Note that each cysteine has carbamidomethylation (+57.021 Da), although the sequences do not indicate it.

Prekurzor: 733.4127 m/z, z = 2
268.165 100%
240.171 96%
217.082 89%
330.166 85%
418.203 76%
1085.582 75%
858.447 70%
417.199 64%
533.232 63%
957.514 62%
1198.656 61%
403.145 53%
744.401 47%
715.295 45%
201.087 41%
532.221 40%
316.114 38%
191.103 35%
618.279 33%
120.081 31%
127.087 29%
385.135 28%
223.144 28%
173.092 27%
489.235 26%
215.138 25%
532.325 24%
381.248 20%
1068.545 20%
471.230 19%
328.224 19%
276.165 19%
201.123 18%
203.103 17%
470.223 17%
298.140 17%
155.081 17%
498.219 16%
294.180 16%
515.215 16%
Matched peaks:
mz,ion
127.087,a1
155.081,b1
240.171,a2
268.165,b2
381.248,b3
532.325,y4
744.401,y6
858.447,y7
957.514,y8
1068.545,y9-NH3
1085.582,y9
1198.656,y10
Interpretation: [Delta:H(2)C(2)]-QLIQVNPDILMR
Confidence in the match: good
Competing matches: none
PTMs: an acetaldehyde adduct on the N-terminus; Intensity explained: 38%; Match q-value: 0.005; Species: Escherichia coli; Precursor neutral mass: 1464.811 Da

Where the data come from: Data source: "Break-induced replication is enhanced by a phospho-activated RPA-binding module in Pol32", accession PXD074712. The study's record names Escherichia coli and Saccharomyces cerevisiae. The sample: material: recombinant Trx-Pol32 RBM (aa 248-264) fusion protein expressed in E. coli; treatment: in vitro kinase reaction with TAP-tagged Cdc7. The protease used was trypsin. Measured on Orbitrap Exploris 480 (HCD).